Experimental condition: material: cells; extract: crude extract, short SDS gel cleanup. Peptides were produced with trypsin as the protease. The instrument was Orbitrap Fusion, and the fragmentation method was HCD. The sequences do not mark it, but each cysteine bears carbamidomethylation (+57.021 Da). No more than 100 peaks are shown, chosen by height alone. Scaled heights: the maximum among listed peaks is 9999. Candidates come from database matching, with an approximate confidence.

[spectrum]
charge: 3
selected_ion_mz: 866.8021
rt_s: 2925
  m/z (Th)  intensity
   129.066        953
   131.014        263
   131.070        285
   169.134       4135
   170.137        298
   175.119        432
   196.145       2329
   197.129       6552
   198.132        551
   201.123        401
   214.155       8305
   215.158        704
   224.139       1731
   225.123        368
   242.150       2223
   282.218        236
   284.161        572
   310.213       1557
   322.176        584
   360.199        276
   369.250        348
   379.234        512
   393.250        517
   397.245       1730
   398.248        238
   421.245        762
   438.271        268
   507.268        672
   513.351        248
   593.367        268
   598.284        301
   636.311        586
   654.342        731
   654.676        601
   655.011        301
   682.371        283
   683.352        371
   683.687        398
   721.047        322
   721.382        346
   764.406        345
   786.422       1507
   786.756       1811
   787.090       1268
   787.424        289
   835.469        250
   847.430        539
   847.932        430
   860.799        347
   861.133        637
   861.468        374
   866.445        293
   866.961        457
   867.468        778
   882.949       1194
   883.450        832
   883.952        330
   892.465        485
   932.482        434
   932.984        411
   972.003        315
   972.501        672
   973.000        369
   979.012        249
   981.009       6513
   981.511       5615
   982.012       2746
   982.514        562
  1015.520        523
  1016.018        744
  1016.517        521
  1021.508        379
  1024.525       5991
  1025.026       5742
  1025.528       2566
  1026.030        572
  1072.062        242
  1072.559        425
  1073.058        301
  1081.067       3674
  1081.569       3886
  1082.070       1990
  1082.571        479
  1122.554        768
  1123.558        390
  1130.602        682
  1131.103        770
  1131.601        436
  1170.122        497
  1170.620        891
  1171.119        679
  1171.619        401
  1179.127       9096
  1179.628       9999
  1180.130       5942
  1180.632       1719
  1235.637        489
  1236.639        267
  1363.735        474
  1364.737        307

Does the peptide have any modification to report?
The answer is no.

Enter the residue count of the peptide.
Length: 23 residues.

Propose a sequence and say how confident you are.
QIPVISPVATNDKLTEQKEFANR
Probability correct: 0.99

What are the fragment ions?
y1 175.119, y3 360.199, y4 507.268, y5 636.311, y6 764.406, y7 892.465, y8 1021.508, y9 1122.554, y10 1235.637, y14++ 847.430, y15++ 882.949, y16++ 932.482, y17++ 981.009, y18++ 1024.525, y19++ 1081.067, y20++ 1130.602, y21++ 1179.127, y21+++ 786.422, b2 242.150, b4 438.271, y17-H2O++ 972.003, y17-NH3++ 972.501, y18-H2O++ 1015.520, y18-NH3++ 1016.018, y19-H2O++ 1072.062, y19-NH3++ 1072.559, y21-H2O++ 1170.122, y21-NH3++ 1170.620, b2-H2O 224.139, b2-NH3 225.123, b3-NH3 322.176, b4-NH3 421.245, a2 214.155, p-H2O+++ 860.799, p-NH3+++ 861.133, int(PV-CO) 169.134, int(PV) 197.129, int(IS) 201.123, int(SPV) 284.161, int(IPV) 310.213, int(PVIS) 397.245, int(PVISPV) 593.367, int(PVATND) 598.284, int(PV-CO) iso1 170.137, int(PV) iso1 198.132, a2 iso1 215.158, int(PVIS) iso1 398.248, y21+++ iso1 786.756, y21+++ iso2 787.090, y21+++ iso3 787.424, y14++ iso1 847.932, p-NH3+++ iso1 861.468, y15++ iso1 883.450, y15++ iso2 883.952, y16++ iso1 932.984, y17-NH3++ iso1 973.000, y17++ iso1 981.511, y17++ iso2 982.012, y17++ iso3 982.514, y18-NH3++ iso1 1016.517, y18++ iso1 1025.026, y18++ iso2 1025.528, y18++ iso3 1026.030, y19-NH3++ iso1 1073.058, y19++ iso1 1081.569, y19++ iso2 1082.070, y19++ iso3 1082.571, y9 iso1 1123.558, y20++ iso1 1131.103, y20++ iso2 1131.601, y21-NH3++ iso1 1171.119, y21-NH3++ iso2 1171.619, y21++ iso1 1179.628, y21++ iso2 1180.130, y21++ iso3 1180.632, y10 iso1 1236.639